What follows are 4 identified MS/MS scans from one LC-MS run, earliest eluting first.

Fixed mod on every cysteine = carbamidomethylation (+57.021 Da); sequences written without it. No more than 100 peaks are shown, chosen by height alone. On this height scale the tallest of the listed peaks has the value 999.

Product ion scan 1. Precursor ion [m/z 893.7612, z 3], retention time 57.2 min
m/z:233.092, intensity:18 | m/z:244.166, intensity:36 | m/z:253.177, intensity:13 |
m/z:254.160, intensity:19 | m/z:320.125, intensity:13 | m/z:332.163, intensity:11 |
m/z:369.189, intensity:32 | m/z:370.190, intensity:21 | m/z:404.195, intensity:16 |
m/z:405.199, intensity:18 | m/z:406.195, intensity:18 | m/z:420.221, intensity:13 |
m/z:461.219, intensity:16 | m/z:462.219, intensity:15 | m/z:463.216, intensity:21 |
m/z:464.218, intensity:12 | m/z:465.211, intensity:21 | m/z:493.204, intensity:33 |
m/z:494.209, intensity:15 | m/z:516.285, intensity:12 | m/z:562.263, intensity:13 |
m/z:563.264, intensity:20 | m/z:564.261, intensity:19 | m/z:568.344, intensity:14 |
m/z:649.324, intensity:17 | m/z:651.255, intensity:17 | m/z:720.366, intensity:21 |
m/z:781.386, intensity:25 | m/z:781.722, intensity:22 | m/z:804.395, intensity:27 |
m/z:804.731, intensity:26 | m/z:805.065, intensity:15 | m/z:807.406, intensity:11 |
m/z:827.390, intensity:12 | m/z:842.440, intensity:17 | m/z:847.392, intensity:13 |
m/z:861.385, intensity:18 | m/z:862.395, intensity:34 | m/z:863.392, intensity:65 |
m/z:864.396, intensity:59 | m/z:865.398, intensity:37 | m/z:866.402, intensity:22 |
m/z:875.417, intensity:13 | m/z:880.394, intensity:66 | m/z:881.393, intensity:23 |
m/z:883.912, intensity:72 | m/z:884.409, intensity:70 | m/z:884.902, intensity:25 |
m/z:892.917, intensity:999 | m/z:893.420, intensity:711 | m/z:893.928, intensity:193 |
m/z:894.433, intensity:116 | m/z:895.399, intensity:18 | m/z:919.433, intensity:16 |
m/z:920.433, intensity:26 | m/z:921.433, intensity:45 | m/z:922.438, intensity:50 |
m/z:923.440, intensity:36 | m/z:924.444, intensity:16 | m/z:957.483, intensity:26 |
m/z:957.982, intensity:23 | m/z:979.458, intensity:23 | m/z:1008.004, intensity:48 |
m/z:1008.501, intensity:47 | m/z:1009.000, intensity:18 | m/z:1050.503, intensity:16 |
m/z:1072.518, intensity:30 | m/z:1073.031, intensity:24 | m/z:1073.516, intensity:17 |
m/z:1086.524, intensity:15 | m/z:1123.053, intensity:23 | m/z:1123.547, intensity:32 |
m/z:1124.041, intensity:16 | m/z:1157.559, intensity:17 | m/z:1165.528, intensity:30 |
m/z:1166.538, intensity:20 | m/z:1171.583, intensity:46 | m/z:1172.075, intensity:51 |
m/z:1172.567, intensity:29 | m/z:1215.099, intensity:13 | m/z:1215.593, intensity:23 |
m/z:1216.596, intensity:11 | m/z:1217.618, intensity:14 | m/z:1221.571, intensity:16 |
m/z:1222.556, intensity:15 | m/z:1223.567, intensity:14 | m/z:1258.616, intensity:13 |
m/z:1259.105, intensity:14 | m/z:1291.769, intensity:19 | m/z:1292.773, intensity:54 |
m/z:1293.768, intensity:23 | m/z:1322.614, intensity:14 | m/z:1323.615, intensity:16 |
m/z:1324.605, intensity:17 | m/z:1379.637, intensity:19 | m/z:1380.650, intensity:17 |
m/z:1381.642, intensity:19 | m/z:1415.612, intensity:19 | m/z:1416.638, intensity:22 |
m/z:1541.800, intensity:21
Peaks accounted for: 842.440 = y14 2+; 957.483 = y16 2+; 1008.004 = y17 2+; 1072.518 = y18 2+; 1123.053 = y19 2+; 1171.583 = y20 2+; 781.386 = y20 3+; 1215.099 = y21 2+; 1258.616 = y22 2+; 233.092 = b2-H2O; 320.125 = b3-H2O; 781.722 = y20 3+ isotope; 957.982 = y16 2+ isotope; 1008.501 = y17 2+ isotope; 1009.000 = y17 2+ 2nd isotope; 1123.547 = y19 2+ isotope; 1124.041 = y19 2+ 2nd isotope; 1172.075 = y20 2+ isotope; 1172.567 = y20 2+ 2nd isotope; 1215.593 = y21 2+ isotope
Best hit: YSSPTETETAVTELNNTMLHERR - strong
Modifications: none
Elemental formula: C111H179N33O42S
Calculated mass: 2678.2606 Da
Backbone bonds with an ion: 8 of 22
Species: Ectocarpus siliculosus
Observed mass: 2678.262 Da

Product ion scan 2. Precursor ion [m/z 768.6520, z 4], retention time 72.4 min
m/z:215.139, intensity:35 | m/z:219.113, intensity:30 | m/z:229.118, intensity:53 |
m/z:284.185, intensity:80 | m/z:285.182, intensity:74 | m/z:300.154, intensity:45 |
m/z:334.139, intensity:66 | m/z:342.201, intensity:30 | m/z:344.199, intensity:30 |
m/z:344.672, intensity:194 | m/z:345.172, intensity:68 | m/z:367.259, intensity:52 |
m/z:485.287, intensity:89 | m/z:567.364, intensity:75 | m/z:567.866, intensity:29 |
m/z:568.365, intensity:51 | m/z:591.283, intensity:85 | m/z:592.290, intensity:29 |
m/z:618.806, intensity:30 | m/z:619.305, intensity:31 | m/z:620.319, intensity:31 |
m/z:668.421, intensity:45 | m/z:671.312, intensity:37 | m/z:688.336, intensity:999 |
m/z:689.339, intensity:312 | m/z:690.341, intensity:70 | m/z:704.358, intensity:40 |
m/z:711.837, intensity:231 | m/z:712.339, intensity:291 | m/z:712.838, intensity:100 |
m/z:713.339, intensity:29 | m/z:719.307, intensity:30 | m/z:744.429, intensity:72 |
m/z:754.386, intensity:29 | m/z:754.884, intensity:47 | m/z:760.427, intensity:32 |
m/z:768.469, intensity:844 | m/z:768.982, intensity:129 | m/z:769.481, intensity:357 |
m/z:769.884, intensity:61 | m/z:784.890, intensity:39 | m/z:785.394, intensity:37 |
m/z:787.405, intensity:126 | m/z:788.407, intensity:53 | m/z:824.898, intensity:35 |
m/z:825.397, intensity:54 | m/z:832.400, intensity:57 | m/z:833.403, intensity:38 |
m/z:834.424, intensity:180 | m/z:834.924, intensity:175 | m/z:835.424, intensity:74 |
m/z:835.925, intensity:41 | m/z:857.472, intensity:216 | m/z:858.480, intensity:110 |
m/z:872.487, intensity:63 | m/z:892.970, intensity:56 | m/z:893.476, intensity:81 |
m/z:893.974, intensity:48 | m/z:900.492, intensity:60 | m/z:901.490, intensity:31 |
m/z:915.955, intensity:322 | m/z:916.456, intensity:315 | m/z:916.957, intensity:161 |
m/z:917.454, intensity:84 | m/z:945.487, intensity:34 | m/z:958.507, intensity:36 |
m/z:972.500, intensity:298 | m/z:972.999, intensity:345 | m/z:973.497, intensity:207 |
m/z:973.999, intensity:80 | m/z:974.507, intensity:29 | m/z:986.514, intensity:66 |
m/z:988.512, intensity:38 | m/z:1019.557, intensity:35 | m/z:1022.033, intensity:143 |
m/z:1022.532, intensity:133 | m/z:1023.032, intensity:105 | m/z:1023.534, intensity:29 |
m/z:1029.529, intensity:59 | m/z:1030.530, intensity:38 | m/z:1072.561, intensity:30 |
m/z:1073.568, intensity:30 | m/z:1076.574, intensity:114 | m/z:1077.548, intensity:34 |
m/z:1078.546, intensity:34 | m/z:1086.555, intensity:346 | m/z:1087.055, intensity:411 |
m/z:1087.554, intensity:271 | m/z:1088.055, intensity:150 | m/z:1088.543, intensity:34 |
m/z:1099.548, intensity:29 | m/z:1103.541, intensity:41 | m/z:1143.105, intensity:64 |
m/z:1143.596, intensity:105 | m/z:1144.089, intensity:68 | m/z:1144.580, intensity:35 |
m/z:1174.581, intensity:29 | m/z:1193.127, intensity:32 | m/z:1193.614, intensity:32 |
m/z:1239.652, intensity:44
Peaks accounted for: 591.283 = y6; 688.336 = y7; 344.672 = y7 2+; 787.405 = y8; 900.492 = y9; 1029.529 = y10; 784.890 = b14 2+; 834.424 = b15 2+; 915.955 = b16 2+; 972.500 = b17 2+; 1022.033 = b18 2+; 1086.555 = b19 2+; 1143.105 = b20 2+; 671.312 = y7-NH3; 1077.548 = b19-H2O 2+; 229.118 = int. VE; 342.201 = int. VLE; 345.172 = y7 2+ isotope; 592.290 = y6 isotope; 689.339 = y7 isotope; 690.341 = y7 2nd isotope; 785.394 = b14 2+ isotope; 788.407 = y8 isotope; 834.924 = b15 2+ isotope; 835.424 = b15 2+ 2nd isotope; 835.925 = b15 2+ 3rd isotope; 901.490 = y9 isotope; 916.456 = b16 2+ isotope; 916.957 = b16 2+ 2nd isotope; 917.454 = b16 2+ 3rd isotope; 972.999 = b17 2+ isotope; 973.497 = b17 2+ 2nd isotope; 973.999 = b17 2+ 3rd isotope; 1022.532 = b18 2+ isotope; 1023.032 = b18 2+ 2nd isotope; 1023.534 = b18 2+ 3rd isotope; 1030.530 = y10 isotope; 1087.055 = b19 2+ isotope; 1087.554 = b19 2+ 2nd isotope; 1088.055 = b19 2+ 3rd isotope
Best hit: KPMGLVLEEDERGNVYIVEIVPGSNASR - strong
Modifications: none
Elemental formula: C133H219N37O44S
Calculated mass: 3070.5757 Da
Backbone bonds with an ion: 9 of 27
Species: Ectocarpus siliculosus
Observed mass: 3070.579 Da

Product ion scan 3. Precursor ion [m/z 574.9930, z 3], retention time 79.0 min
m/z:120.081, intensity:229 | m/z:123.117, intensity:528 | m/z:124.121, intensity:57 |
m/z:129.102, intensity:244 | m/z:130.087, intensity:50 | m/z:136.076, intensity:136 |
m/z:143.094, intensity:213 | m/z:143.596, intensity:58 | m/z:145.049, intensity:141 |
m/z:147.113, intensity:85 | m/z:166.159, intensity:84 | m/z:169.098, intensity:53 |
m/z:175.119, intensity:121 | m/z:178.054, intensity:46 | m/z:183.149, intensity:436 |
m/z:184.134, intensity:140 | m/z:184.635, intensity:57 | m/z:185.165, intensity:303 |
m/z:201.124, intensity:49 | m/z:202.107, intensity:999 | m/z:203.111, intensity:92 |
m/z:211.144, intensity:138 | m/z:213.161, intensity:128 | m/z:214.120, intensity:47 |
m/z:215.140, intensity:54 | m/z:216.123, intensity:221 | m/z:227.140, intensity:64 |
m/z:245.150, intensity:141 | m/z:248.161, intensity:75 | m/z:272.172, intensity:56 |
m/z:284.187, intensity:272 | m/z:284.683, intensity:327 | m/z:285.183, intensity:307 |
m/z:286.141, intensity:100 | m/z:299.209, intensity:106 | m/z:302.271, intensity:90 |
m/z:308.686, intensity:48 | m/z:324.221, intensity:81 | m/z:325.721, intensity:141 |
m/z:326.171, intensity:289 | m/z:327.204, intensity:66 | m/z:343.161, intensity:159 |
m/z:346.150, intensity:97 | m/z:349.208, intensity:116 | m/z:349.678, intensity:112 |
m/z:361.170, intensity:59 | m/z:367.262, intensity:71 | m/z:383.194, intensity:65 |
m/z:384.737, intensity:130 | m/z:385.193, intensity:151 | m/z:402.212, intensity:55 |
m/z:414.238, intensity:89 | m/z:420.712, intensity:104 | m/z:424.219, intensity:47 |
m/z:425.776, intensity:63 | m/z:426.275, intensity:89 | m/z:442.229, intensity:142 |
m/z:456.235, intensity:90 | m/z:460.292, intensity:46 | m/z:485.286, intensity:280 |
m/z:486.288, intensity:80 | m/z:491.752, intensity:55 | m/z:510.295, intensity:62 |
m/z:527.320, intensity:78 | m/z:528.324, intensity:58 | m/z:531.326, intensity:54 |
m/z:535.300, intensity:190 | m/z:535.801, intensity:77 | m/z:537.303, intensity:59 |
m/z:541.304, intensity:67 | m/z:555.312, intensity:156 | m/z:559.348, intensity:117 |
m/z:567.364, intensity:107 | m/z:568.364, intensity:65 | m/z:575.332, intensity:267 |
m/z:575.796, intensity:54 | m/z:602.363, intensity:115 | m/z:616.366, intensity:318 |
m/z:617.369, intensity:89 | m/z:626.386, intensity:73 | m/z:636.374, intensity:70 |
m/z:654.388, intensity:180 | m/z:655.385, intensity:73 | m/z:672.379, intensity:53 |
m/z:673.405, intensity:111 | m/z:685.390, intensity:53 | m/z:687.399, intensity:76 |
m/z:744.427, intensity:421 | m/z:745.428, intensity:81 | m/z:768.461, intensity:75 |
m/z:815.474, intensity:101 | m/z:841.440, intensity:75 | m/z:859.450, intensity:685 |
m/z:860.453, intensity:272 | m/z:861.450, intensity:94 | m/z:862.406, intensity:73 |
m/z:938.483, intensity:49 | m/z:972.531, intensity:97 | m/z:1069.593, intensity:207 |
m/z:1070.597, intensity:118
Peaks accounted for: 147.113 = y1; 248.161 = y2; 349.208 = y3; 559.348 = y5; 616.366 = y6; 308.686 = y6 2+; 687.399 = y7; 744.427 = y8; 859.450 = y9; 972.531 = y10; 1069.593 = y11; 535.300 = y11 2+; 213.161 = b2; 555.312 = b6; 654.388 = b7; 129.102 = y1-H2O; 130.087 = y1-NH3; 841.440 = y9-H2O; 537.303 = b6-H2O; 636.374 = b7-H2O; 185.165 = a2; 527.320 = a6; 626.386 = a7; 286.141 = int. LDG; 326.171 = int. PID; 327.204 = int. GLGV; 343.161 = int. DGLG; 383.194 = int. PIDG; 535.801 = y11 2+ isotope; 617.369 = y6 isotope; 745.428 = y8 isotope; 860.453 = y9 isotope; 861.450 = y9 2nd isotope; 1070.597 = y11 isotope
Best hit: VLDGLGVPIDGAGPLTTK - very strong
Modifications: none
Elemental formula: C77H131N19O25
Calculated mass: 1721.9564 Da
Backbone bonds with an ion: 12 of 17
Species: Ectocarpus siliculosus
Observed mass: 1721.957 Da

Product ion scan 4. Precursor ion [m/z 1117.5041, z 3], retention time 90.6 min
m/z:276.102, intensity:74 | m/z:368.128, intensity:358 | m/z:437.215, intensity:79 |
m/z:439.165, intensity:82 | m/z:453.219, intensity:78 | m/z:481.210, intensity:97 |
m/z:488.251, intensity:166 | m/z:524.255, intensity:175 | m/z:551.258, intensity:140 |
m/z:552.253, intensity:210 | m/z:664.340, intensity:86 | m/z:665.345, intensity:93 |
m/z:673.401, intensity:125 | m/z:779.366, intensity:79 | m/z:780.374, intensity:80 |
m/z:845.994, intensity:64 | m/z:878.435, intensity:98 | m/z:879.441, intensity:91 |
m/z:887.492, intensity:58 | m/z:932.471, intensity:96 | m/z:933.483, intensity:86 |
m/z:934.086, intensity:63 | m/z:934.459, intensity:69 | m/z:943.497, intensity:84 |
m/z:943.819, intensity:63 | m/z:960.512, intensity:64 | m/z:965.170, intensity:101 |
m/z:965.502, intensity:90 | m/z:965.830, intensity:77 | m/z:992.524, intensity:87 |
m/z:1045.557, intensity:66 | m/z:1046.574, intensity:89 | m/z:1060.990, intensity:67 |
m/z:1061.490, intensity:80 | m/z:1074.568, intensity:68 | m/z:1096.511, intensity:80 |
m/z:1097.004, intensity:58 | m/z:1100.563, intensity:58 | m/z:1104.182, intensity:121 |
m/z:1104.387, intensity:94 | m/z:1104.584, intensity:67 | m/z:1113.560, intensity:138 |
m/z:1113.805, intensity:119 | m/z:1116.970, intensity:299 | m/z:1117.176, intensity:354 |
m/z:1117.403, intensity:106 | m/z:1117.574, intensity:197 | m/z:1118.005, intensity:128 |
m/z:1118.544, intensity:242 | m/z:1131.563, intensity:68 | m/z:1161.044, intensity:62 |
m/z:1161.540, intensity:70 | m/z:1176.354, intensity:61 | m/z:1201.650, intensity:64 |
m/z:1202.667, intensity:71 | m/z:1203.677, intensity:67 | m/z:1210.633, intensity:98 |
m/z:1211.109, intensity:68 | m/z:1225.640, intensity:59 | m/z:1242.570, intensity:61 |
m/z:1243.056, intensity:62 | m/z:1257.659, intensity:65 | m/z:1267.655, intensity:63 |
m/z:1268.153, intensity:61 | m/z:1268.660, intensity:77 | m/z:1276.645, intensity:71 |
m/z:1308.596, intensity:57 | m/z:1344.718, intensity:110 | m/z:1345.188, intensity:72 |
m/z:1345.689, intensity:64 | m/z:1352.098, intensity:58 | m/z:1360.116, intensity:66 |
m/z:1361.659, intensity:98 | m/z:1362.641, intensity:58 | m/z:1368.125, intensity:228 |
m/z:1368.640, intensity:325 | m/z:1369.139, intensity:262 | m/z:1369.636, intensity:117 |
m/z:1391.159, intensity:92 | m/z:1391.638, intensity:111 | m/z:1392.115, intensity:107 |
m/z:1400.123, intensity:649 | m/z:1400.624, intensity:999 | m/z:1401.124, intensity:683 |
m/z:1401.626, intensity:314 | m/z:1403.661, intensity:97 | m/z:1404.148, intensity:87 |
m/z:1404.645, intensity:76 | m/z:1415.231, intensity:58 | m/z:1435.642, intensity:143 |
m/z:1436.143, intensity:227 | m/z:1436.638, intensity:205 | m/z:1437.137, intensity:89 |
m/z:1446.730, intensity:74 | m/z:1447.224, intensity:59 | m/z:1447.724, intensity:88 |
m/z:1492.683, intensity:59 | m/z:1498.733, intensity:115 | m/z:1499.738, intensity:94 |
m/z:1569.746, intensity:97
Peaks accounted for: 673.401 = y7; 887.492 = y9; 1131.563 = y11; 1361.659 = y13; 1498.733 = y14; 1569.746 = y15; 1060.990 = y20 2+; 1096.511 = y21 2+; 1161.044 = y22 2+; 1242.570 = y23 2+; 1400.123 = y26 2+; 1435.642 = y27 2+; 368.128 = b3; 481.210 = b4; 552.253 = b5; 1113.560 = y11-H2O; 1368.125 = y26-CH4SO 2+; 1391.638 = y26-NH3 2+; 488.251 = b5-CH4SO; 453.219 = a4; 524.255 = a5; 439.165 = int. GFM(ox)S; 1061.490 = y20 2+ isotope; 1097.004 = y21 2+ isotope; 1161.540 = y22 2+ isotope; 1400.624 = y26 2+ isotope; 1401.124 = y26 2+ 2nd isotope; 1401.626 = y26 2+ 3rd isotope; 1436.143 = y27 2+ isotope; 1436.638 = y27 2+ 2nd isotope; 1437.137 = y27 2+ 3rd isotope; 1499.738 = y14 isotope
Best hit: GM(ox)YLAPSMYEAGFM(ox)SLAHTEEDVDATIAAAR - very strong
Modifications: oxidation on M2 and oxidation on M14
Elemental formula: C144H220N36O50S3
Calculated mass: 3349.4941 Da
Backbone bonds with an ion: 13 of 30
Species: Ectocarpus siliculosus
Observed mass: 3349.490 Da

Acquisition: Biological source: Ectocarpus siliculosus. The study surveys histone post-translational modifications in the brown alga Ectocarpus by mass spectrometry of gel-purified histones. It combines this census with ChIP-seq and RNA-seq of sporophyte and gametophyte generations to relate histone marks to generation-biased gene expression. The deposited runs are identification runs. Sample conditions: strain: Ec32; material: histones from isolated nuclei; extract: acid-extracted histones, SDS-PAGE gel band, protease digest. Proteolytic enzyme: trypsin. Acquisition: HCD on Q Exactive HF-X.